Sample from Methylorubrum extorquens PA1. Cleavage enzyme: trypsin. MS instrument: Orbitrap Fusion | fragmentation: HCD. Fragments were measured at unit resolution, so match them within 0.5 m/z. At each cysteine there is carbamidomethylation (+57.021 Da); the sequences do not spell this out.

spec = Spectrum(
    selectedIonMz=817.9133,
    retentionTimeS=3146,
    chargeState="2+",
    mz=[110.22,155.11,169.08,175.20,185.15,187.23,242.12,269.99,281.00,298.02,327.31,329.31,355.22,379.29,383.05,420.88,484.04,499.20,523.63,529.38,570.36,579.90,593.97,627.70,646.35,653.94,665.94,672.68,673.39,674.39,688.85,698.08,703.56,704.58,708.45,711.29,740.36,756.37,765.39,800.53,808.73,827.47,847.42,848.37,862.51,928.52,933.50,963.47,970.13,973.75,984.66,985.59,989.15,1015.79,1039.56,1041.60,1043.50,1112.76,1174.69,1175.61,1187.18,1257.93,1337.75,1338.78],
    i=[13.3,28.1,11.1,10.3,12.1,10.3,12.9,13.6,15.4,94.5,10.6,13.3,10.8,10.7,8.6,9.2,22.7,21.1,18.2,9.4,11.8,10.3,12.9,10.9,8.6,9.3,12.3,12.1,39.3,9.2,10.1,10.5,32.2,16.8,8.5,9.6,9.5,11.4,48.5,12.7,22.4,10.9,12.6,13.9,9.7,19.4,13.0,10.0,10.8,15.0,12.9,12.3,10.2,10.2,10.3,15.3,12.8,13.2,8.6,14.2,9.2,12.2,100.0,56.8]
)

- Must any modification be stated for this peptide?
  No, nothing to report.

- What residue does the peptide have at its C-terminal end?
  R, arginine.

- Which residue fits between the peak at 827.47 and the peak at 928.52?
  Gap of 101.05 observed, consistent with residue mass 101.05 for threonine (T).

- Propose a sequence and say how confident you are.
  HCPQALTWAAPNLR [confident]

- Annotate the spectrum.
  [(175.20, "y1"), (269.99, "a2"), (298.02, "b2"), (499.20, "y4"), (570.36, "y5"), (827.47, "y7"), (928.52, "y8"), (1041.60, "y9"), (1112.76, "y10"), (1337.75, "y12"), (1338.78, "y12 isotope")]